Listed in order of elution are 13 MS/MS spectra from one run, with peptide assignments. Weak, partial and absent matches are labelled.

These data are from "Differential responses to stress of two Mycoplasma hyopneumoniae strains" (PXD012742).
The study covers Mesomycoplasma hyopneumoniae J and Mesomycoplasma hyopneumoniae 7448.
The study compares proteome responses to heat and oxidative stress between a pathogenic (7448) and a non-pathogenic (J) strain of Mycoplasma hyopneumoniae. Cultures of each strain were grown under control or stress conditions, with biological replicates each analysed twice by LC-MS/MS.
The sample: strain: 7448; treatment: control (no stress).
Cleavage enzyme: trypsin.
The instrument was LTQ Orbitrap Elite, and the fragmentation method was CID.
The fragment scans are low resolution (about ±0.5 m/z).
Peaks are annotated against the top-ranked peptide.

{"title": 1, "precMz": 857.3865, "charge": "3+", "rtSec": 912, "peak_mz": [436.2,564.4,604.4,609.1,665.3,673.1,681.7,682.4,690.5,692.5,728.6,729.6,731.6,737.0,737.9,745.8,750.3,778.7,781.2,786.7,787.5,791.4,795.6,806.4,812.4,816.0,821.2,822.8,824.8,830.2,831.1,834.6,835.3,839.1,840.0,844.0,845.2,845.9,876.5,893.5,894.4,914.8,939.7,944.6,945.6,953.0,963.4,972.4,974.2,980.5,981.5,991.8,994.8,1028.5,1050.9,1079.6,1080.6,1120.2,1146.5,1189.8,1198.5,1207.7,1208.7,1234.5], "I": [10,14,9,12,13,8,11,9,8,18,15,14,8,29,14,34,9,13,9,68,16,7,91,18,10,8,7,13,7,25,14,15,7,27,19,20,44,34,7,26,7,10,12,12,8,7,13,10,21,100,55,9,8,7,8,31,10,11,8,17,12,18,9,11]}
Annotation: 436.2 [y3]; 564.4 [y4]; 692.5 [y5]; 806.4 [y6]; 893.5 [y7]; 980.5 [y8]; 1079.6 [y9]; 1207.7 [y10]; 604.4 [y10(2+)]; 1120.2 [y18(2+)]; 972.4 [b8]; 1234.5 [b10]; 745.8 [b12(2+)]; 795.6 [b13(2+)]; 839.1 [b14(2+)]; 939.7 [b16(2+)]; 876.5 [y7-NH3]; 737.0 [b12-H2O(2+)]; 786.7 [b13-H2O(2+)]; 894.4 [y7 13C]; 981.5 [y8 13C]; 1080.6 [y9 13C]; 1208.7 [y10 13C]
First choice: ENSRQNQDDFQQVSSNQQNFR at M+1 (prob. 0.70); ENSRQNQDDFQ(deam)QVSSNQQNFR (prob. 0.10)

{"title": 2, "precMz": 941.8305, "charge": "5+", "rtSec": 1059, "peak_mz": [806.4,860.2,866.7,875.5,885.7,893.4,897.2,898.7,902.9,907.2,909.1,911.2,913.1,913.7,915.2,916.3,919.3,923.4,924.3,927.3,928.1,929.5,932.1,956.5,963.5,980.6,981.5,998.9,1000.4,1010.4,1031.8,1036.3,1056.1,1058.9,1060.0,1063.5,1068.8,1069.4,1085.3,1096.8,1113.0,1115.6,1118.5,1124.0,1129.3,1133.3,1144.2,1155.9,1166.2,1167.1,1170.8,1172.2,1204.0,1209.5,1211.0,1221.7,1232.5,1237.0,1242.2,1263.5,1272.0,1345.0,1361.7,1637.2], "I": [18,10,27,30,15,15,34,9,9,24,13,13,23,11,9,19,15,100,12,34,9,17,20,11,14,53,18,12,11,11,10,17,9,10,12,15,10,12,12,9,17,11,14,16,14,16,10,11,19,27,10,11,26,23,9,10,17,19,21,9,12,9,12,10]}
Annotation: 806.4 [y6]; 893.4 [y7]; 980.6 [y8]; 1133.3 [b18(2+)]; 963.5 [y8-NH3 or y23(3+)]; 981.5 [y8 13C]
First choice: NQQNFQQNQQNQTSQYRENSRQNQDDFQQVSSNQQNFR at M+1 (prob. 0.35)

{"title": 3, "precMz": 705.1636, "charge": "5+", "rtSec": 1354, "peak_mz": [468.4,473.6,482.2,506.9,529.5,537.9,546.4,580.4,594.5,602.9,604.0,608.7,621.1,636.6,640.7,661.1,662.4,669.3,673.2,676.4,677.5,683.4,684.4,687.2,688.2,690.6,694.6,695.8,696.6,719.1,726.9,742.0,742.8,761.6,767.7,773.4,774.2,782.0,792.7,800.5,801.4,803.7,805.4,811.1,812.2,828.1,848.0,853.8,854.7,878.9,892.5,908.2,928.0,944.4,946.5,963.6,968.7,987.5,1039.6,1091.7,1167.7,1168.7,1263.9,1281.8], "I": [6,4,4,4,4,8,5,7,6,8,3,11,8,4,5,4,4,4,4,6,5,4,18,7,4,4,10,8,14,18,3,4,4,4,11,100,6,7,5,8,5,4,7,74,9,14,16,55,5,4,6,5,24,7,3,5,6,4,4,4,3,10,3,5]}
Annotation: 608.7 [y16(3+)]; 719.1 [y19(3+)]; 773.4 [y20(3+)]; 811.1 [y21(3+)]; 853.8 [y22(3+)]; 800.5 [b7]; 801.4 [b7 13C]
First choice: QLDQSNNYQIYSDKLNNNQEVPKNAELNVK at M+1 (prob. 0.55); QLDQSNNYQIYSDKLNN(deam)NQEVPKNAELNVK (prob. 0.10); QLDQSNNYQIYSDKLNNNQEVPKN(deam)AELNVK (prob. 0.05); QLDQSNNYQIYSDKLN(deam)NNQEVPKNAELNVK (prob. 0.05)
Either deamidation, or the instrument picked a heavier isotope.

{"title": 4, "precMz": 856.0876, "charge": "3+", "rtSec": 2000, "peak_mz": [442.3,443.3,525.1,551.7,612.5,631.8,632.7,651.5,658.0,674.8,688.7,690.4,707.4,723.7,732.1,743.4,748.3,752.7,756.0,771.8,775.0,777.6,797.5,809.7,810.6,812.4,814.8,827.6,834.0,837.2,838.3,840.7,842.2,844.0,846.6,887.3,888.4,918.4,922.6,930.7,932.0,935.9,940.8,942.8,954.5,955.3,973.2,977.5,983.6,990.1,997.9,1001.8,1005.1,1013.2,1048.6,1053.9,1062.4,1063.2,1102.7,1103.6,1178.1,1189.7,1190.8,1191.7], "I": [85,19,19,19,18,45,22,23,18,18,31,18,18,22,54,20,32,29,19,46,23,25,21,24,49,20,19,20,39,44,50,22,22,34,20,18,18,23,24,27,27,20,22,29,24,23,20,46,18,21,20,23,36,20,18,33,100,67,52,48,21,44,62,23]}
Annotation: 442.3 [y4]; 612.5 [y6]; 1102.7 [y10]; 1189.7 [y11]; 1005.1 [y18(2+)]; 688.7 [b12(2+)]; 732.1 [b13(2+)]; 838.3 [b15(2+)]; 977.5 [b17(2+)]; 1062.4 [b19(2+)]; 954.5 [b9-NH3]; 443.3 [y4 13C]
First choice: TDN(deam)PQNKTAEYISPDDYGIPGIR at M+1 (prob. 0.40); TDNPQN(deam)KTAEYISPDDYGIPGIR at M+1 (prob. 0.25); TDNPQNKTAEYISPDDYGIPGIR at M+2 (prob. 0.15); TDNPQ(deam)NKTAEYISPDDYGIPGIR at M+1 (prob. 0.10)
Either deamidation, or the instrument picked a heavier isotope.

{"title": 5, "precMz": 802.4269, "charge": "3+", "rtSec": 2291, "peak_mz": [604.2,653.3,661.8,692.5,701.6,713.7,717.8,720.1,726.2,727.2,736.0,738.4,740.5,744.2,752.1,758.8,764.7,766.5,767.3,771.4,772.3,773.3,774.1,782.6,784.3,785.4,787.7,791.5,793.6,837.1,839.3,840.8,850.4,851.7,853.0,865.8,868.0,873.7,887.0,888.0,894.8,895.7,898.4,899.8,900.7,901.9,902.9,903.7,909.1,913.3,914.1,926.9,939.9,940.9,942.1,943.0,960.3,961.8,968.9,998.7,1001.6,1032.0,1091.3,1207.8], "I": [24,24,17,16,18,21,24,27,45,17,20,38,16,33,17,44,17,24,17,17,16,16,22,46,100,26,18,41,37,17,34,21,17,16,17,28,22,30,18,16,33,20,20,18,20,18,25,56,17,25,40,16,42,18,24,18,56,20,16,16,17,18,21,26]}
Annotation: 782.6 [y13(2+)]; 839.3 [y14(2+)]; 903.7 [y15(2+)]; 960.3 [y16(2+)]; 726.2 [y18(3+)]; 744.2 [b19(3+)]
First choice: IDEKIEIEINPSDLKIDTYR at M+1 (prob. 0.30); IDEKIEIEIN(deam)PSDLKIDTYR (prob. 0.30)
Either deamidation, or the instrument picked a heavier isotope.

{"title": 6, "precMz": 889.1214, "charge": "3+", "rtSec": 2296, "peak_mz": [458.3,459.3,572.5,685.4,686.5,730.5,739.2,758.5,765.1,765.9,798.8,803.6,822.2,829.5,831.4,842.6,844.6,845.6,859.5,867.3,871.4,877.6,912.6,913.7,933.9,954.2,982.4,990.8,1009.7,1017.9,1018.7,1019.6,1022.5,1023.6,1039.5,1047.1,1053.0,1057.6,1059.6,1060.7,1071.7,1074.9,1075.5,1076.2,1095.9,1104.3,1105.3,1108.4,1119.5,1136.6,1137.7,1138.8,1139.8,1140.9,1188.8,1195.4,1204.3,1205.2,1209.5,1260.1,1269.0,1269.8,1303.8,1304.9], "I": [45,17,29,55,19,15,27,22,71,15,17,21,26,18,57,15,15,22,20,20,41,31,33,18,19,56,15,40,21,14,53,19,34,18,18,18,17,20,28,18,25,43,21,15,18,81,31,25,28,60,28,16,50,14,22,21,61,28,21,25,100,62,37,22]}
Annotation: 458.3 [y4]; 572.5 [y5]; 685.4 [y6]; 912.6 [y8]; 1059.6 [y9]; 1188.8 [y10]; 1303.8 [y11]; 765.1 [y13(2+)]; 822.2 [y14(2+)]; 954.2 [y16(2+)]; 1018.7 [y17(2+)]; 1074.9 [y18(2+)]; 1139.8 [y19(2+)]; 1204.3 [y20(2+)]; 1269.0 [y21(2+)]; 758.5 [b6]; 859.5 [b7]; 1022.5 [b8]; 1136.6 [b9]; 739.2 [b12(2+)]; 803.6 [b13(2+)]; 933.9 [b15(2+)]; 990.8 [b16(2+)]; 1047.1 [b17(2+)]; 1104.3 [b18(2+)]; 1009.7 [y17-H2O(2+)]; 1119.5 [b9-NH3]; 459.3 [y4 13C]; 686.5 [y6 13C]; 913.7 [y8 13C]; 1023.6 [b8 13C]; 1060.7 [y9 13C]; 1137.7 [b9 13C]; 1304.9 [y11 13C]
First choice: KEEELETYNPKDEFNILNPLTK at M+1 (prob. 0.60); KEEELETYN(deam)PKDEFNILNPLTK (prob. 0.25)
Either deamidation, or the instrument picked a heavier isotope.

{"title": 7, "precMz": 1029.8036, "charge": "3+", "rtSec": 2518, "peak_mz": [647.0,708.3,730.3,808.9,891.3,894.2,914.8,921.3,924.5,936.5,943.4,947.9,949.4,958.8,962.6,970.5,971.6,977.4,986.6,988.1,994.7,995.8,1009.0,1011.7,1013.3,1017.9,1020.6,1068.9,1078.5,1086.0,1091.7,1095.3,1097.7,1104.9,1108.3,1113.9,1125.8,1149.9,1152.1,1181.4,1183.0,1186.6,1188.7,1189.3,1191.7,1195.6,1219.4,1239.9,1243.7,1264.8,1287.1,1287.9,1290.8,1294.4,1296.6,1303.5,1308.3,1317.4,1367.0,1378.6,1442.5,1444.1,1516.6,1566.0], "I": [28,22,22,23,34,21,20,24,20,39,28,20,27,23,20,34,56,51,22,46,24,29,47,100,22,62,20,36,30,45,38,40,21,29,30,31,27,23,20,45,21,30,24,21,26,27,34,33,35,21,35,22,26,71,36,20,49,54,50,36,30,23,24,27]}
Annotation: 936.5 [y8]; 1264.8 [y11]; 1378.6 [y12]; 891.3 [y16(2+)]; 1068.9 [y19(2+)]; 1125.8 [y20(2+)]; 1078.5 [b9]; 962.6 [b17(2+)]; 708.3 [y6 or b6]
First choice: NSDNNYEIQLDEATTNTNLNNEDFGLK at M+1 (prob. 0.80)

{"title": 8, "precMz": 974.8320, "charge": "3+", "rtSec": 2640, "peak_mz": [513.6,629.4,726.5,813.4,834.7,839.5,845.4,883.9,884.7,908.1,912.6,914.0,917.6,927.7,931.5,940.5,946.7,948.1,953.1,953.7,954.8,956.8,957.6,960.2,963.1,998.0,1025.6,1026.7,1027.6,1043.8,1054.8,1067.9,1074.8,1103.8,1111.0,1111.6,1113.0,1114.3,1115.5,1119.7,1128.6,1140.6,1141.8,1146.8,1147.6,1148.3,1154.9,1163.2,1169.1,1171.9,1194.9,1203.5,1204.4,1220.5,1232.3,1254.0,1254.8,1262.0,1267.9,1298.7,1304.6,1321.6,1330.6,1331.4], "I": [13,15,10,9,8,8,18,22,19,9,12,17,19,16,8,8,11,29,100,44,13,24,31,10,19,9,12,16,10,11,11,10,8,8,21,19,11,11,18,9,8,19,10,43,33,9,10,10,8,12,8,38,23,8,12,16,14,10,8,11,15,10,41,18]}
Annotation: 912.6 [y7]; 1025.6 [y8]; 1140.6 [y9]; 998.0 [y18(2+)]; 1111.6 [y20(2+)]; 1146.8 [y21(2+)]; 1203.5 [y22(2+)]; 1267.9 [y23(2+)]; 629.4 [b6]; 813.4 [b8]; 927.7 [b9]; 1330.6 [b25(2+)]; 931.5 [y17-H2O(2+)]
First choice: ANSDKIALNN(deam)IGAVTNALDLMM(ox)EKDSR at M+1 (prob. 0.35); ANSDKIALNNIGAVTNALDLMM(ox)EKDSR at M+2 (prob. 0.20); ANSDKIALNNIGAVTNALDLM(ox)MEKDSR at M+2 (prob. 0.20); ANSDKIALNNIGAVTN(deam)ALDLMM(ox)EKDSR at M+1 (prob. 0.10)

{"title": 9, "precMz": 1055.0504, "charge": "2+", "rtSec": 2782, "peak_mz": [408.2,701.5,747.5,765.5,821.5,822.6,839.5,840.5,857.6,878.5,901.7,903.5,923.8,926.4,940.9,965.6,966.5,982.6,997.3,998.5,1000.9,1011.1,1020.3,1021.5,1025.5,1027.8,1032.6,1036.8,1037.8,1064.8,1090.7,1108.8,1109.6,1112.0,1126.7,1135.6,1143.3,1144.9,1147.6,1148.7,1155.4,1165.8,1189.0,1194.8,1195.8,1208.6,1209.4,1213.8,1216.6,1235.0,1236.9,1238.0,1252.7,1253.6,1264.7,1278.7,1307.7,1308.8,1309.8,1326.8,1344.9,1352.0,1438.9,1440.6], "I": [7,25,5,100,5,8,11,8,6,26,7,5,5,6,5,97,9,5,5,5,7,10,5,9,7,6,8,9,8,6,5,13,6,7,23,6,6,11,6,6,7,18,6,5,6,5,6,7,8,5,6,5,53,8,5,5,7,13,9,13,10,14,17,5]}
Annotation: 408.2 [y4]; 765.5 [y7]; 878.5 [y8]; 965.6 [y9]; 1064.8 [y10]; 1165.8 [y11]; 1252.7 [y12]; 1352.0 [y13]; 1438.9 [y14]; 857.6 [b8]; 1144.9 [b11]; 1344.9 [b13]; 747.5 [y7-H2O]; 1147.6 [y11-H2O]; 1148.7 [y11-NH3]; 839.5 [b8-H2O]; 1027.8 [b10-H2O]; 1126.7 [b11-H2O]; 1213.8 [b12-H2O]; 1326.8 [b13-H2O]; 966.5 [y9 13C]; 1253.6 [y12 13C]
First choice: IN(deam)LSNQSVSTVSLPFLGM(ox)GK (prob. 0.40); INLSN(deam)QSVSTVSLPFLGM(ox)GK (prob. 0.35); INLSNQ(deam)SVSTVSLPFLGM(ox)GK (prob. 0.25)
These differ only in where the modification sits.

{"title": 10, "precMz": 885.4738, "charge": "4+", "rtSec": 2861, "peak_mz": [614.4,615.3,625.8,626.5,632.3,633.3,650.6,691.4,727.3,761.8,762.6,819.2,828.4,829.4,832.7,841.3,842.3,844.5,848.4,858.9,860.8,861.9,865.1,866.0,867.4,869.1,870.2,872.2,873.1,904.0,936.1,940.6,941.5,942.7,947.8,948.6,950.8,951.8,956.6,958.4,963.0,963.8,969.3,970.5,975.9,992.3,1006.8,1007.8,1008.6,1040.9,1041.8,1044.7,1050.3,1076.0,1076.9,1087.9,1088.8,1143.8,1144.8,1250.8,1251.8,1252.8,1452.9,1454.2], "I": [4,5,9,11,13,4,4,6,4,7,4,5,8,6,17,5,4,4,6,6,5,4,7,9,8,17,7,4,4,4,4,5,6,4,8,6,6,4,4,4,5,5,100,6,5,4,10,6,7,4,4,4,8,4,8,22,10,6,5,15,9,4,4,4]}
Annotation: 691.4 [y5]; 941.5 [y7]; 1250.8 [y10]; 625.8 [y10(2+)]; 969.3 [y26(3+)]; 1006.8 [y27(3+)]; 632.3 [b5]; 858.9 [b16(2+)]; 1008.6 [b18(2+)]; 615.3 [b5-NH3]; 1087.9 [y29(3+) or b20(2+)]; 633.3 [b5 13C]; 942.7 [y7 13C]; 1251.8 [y10 13C]
First choice: FKDQIPVDASGN(deam)ISDKWLASIPLVIHQQM(ox)LR at M+2 (prob. 0.65); FKDQ(deam)IPVDASGNISDKWLASIPLVIHQQM(ox)LR at M+2 (prob. 0.10); FKDQIPVDASGNISDKWLASIPLVIHQQM(ox)LR at M+3 (prob. 0.10)
Either deamidation, or the instrument picked a heavier isotope.

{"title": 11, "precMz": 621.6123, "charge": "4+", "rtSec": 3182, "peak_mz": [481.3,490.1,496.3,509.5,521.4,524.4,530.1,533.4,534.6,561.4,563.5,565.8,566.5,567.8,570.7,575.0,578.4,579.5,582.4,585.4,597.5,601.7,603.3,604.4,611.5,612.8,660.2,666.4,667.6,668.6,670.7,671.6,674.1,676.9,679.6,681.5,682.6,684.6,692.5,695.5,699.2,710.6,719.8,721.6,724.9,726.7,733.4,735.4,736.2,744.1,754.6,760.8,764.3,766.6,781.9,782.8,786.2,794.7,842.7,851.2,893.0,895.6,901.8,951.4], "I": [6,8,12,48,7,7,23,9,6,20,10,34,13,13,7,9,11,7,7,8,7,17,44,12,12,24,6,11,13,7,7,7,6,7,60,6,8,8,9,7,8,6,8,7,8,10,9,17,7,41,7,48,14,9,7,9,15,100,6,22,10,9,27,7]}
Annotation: 509.5 [y9(2+)]; 565.8 [y10(2+)]; 679.6 [y12(2+)]; 744.1 [y13(2+)]; 794.7 [y14(2+)]; 851.2 [y15(2+)]; 901.8 [y16(2+)]; 582.4 [b6]; 681.5 [b7]; 563.5 [b11(2+)]; 676.9 [b13(2+)]; 733.4 [b14(2+)]; 611.5 [b12-H2O(2+)]; 895.6 [b9 or b17(2+)]
First choice: GKPSVIVTITENILPNLKEFAAK at M+1 (prob. 0.55); GKPSVIVTITENILPN(deam)LKEFAAK (prob. 0.25)

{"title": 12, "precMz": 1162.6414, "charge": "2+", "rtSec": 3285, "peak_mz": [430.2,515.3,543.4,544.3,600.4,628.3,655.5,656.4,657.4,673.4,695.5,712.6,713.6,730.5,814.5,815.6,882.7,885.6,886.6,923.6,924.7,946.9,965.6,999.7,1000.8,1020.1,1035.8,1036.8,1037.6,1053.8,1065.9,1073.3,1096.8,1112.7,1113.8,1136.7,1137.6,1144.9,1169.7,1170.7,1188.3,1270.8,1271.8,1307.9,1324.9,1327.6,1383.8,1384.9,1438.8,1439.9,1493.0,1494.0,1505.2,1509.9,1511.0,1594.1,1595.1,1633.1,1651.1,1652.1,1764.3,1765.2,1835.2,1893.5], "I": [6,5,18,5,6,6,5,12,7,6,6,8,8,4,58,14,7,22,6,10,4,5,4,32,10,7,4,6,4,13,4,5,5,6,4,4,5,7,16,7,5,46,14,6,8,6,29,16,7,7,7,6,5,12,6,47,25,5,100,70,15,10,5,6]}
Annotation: 814.5 [y7]; 885.6 [y8]; 999.7 [y9]; 1112.7 [y10]; 1169.7 [y11]; 1270.8 [y12]; 1383.8 [y13]; 1594.1 [y15]; 1651.1 [y16]; 1764.3 [y17]; 882.7 [y17(2+)]; 1835.2 [y18]; 946.9 [y19(2+)]; 1020.1 [y20(2+)]; 673.4 [b7]; 730.5 [b8]; 1053.8 [b11]; 1324.9 [b14]; 1438.8 [b15]; 1509.9 [b16]; 1633.1 [y16-H2O]; 1096.8 [y22-H2O(2+)]; 543.4 [b6-NH3]; 655.5 [b7-H2O]; 656.4 [b7-NH3]; 712.6 [b8-H2O]; 923.6 [b10-NH3]; 1035.8 [b11-H2O]; 1036.8 [b11-NH3]; 1136.7 [b12-H2O]; 1307.9 [b14-NH3]; 1493.0 [b16-NH3]; 544.3 [b6-NH3 13C]; 815.6 [y7 13C]; 886.6 [y8 13C]; 924.7 [b10-NH3 13C]; 1000.8 [y9 13C]; 1037.6 [b11-NH3 13C]; 1113.8 [y10 13C]; 1170.7 [y11 13C]; 1271.8 [y12 13C]; 1384.9 [y13 13C]; 1439.9 [b15 13C]; 1494.0 [b16-NH3 13C]; 1511.0 [b16 13C]; 1595.1 [y15 13C]; 1652.1 [y16 13C]; 1765.2 [y17 13C]
First choice: LGNFGAIGPIITGINAPINDLSR at M+1 (prob. 0.90)

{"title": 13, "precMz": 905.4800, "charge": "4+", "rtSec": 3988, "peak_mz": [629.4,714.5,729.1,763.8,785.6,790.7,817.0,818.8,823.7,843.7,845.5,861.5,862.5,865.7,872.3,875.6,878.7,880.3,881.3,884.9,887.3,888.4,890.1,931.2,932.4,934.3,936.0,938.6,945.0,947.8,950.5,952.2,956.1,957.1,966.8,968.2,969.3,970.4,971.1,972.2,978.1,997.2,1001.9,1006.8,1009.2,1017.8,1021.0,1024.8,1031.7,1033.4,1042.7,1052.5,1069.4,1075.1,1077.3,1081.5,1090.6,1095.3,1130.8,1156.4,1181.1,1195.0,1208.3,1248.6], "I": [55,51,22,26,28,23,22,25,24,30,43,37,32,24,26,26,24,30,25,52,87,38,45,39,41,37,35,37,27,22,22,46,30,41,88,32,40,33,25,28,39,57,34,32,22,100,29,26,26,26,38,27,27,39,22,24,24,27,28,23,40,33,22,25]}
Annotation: 714.5 [y6]; 884.9 [y8]; 1031.7 [y9]; 729.1 [y13(2+)]; 785.6 [y14(2+)]; 878.7 [y16(2+)]; 936.0 [y17(2+)]; 1017.8 [y18(2+)]; 1156.4 [y20(2+)]; 934.3 [y24(3+)]; 972.2 [y25(3+)]; 932.4 [b15(2+)]; 1181.1 [b20(2+)]; 1081.5 [b18(2+) or y28(3+)]
First choice: DNFKLSLLDFNNYYDGEIKAPEFGLPLFLPK at M+1 (prob. 0.80)